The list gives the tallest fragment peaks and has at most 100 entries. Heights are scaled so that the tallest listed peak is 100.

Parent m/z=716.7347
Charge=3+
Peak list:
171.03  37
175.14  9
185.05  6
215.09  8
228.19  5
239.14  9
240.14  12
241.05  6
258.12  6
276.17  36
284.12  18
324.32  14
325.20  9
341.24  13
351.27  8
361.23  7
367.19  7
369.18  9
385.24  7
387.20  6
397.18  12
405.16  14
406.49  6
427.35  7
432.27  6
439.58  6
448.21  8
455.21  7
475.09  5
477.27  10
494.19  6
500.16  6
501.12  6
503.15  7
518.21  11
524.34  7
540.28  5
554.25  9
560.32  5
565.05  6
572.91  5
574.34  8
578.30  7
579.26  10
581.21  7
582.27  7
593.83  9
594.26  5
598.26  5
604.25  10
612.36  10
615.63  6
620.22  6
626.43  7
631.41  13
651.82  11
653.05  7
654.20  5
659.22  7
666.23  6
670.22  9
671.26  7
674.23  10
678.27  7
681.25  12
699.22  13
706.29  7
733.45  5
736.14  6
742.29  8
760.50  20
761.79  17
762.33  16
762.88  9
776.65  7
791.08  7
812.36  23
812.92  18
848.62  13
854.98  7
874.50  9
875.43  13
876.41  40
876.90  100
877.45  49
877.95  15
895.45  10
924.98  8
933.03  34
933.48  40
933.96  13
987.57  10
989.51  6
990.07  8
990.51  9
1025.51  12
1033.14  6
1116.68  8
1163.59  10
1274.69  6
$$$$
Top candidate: not identified

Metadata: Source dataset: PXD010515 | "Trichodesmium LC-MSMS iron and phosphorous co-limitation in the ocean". Source organism: Trichodesmium erythraeum IMS101. Experimental condition: strain: IMS101. The protein sample was treated with trypsin for digestion. Data acquired on Orbitrap Fusion. Fragments were measured at unit resolution, so match them within 0.5 m/z.